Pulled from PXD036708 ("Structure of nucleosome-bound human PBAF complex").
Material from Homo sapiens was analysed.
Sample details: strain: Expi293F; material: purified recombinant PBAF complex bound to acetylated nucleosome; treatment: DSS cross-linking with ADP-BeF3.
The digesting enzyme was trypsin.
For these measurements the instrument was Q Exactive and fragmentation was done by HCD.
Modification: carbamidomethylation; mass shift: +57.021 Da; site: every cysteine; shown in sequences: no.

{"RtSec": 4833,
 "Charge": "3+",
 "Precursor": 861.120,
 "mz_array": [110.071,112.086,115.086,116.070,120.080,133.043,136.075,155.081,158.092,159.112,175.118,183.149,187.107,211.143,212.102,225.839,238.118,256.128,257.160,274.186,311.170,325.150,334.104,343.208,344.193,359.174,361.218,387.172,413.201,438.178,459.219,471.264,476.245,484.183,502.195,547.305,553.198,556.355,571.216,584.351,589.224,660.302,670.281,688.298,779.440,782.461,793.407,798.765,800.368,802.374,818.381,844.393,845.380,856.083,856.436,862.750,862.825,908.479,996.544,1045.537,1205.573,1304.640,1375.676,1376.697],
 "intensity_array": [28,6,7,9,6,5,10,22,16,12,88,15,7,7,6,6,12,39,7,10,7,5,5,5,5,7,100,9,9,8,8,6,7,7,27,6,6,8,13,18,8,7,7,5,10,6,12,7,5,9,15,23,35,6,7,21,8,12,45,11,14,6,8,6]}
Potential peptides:
#1 RLSNLPTVDPIAVCHELYNTIR (99%)
PTMs: only the fixed ones
Explained intensity: 36%
Backbone bonds with an ion: 11 of 21
Source protein: Protein polybromo-1 (PBRM1, Q86U86)
Taxon: Homo sapiens
Neutral mass: 2580.338 Da
Residues the ladder does not order: R1-N4, P6-D9, L17-I21
Explained peaks:
ion	m/z
imm H	110.071
imm R-NH3	112.086
imm C(cam)	133.043
imm Y	136.075
y1-NH3	158.092
y1	175.118
PTVD internal	413.201
b4	471.264
b10^2	547.305
a5	556.355
b5	584.351
y6	779.440
y13^2	793.407
y7	908.479
b9	996.544
y8	1045.537
y9	1205.573
y10	1304.640
y11	1375.676